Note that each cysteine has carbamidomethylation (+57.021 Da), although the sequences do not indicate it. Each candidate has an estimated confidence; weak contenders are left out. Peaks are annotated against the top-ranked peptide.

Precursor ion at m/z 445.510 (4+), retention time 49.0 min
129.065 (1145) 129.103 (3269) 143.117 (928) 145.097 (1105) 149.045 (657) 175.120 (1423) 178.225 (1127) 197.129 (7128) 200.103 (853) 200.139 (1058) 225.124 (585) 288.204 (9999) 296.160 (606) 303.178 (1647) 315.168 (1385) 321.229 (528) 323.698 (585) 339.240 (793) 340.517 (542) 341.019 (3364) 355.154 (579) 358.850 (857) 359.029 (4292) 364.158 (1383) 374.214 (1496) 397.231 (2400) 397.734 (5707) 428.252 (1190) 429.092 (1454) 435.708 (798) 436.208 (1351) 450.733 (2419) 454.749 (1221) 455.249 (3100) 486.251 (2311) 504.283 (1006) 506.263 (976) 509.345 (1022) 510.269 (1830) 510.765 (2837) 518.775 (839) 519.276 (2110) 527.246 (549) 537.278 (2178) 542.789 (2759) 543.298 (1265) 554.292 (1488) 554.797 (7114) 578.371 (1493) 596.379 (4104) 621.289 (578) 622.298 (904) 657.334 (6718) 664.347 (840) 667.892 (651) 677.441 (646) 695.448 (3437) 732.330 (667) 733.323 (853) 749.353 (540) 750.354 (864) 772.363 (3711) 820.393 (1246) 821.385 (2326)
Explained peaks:
175.120 → y1
303.178 → y2
374.214 → y3
657.334 → y6
772.363 → y7
450.733 → y8(2+)
486.251 → y9(2+)
542.789 → y10(2+)
664.347 → y13(2+)
339.240 → b3
509.345 → b5
596.379 → b6
695.448 → b7
667.892 → b13(2+)
321.229 → b3-H2O
578.371 → b6-H2O
677.441 → b7-H2O
315.168 → int. AKD
428.252 → int. LAKD
Ranking: {"KPLIGSVLAKDPDAAQR": "99%"}
Modifications: none | Elemental formula: C78H135N23O24 | Explained intensity: 31% | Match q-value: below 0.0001 | Precursor neutral mass: 1778.011 Da | Order not fixed by the main ion series: K1-L3, P12-D13

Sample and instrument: Digestion protease: trypsin. Fragmentation by HCD; spectra measured on Orbitrap Fusion Lumos.